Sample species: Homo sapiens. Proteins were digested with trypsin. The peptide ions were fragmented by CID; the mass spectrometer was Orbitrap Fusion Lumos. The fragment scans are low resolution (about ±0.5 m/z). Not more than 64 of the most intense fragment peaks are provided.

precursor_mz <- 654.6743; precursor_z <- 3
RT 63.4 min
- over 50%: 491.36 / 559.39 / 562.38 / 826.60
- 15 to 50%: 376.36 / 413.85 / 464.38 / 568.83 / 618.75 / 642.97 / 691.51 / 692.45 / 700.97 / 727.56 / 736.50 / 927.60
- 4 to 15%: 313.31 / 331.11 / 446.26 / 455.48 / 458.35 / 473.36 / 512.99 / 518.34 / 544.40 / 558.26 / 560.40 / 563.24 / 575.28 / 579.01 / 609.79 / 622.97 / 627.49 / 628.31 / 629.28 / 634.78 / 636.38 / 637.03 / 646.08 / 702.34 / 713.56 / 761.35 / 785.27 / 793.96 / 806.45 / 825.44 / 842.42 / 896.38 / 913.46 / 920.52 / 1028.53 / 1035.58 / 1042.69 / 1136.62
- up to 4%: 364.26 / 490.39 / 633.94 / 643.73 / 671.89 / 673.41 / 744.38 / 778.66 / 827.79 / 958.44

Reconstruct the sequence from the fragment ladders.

Precursor: m/z 654.6743; charge: 3+; neutral mass: 1961.001 Da.

Beginning at water plus a proton (19.018), read the y ions from the C-terminus:
y1 376.36: +357.34 = K(+229.16)
y2 491.36: +115.00 = D
y3 562.38: +71.02 = A
y4 691.51: +129.13 = E
y5 806.45: +114.94 = D
y6 920.52: +114.07 = N
y7 1035.58: +115.06 = D
y8 1136.62: +101.04 = T
What is left from the last y ion to MH+: 825.39 = an open gap

Starting from a proton (1.007), the b series reads from the N-terminus:
b2 458.35: +457.34 = tentatively D + L/I, or E + V, or M + P, or N + N, after taking off the terminal +229.16, order unknown
b3 559.39: +101.04 = T
b? 826.60: +267.21 = an open gap
b? 927.60: +101.00 = T
b? 1042.69: +115.09 = D

The steps fix [457.34 Da]T[267.21 Da]TDNDEADK[+229.1629], where a mass stands for residues that they leave open.

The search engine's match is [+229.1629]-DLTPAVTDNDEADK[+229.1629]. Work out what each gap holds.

The gap of 457.34 is [+229.1629]-DL, calculated 457.274.
The gap of 267.21 is PAV, calculated 267.158.
Its calculated mass is 1961.000 Da, and the precursor gives 1961.001.

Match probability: 99%
Assignments: 376.36: y1, 491.36: y2, 562.38: y3, 691.51: y4, 806.45: y5, 920.52: y6, 1035.58: y7, 518.34: y7++, 1136.62: y8, 568.83: y8++, 618.75: y9++, 702.34: y11++, 458.35: b2, 559.39: b3, 826.60: b6, 413.85: b6++, 927.60: b7, 464.38: b7++, 1042.69: b8, 579.01: b9++, 636.38: b10++, 700.97: b11++, 736.50: b12++, 793.96: b13++, 473.36: y2-H2O, 544.40: y3-H2O, 673.41: y4-H2O, 627.49: b10-H2O++, 727.56: b5 or b12-H2O++, 560.40: b3 iso1, 563.24: y3 iso1, 692.45: y4 iso1, 827.79: b6 iso1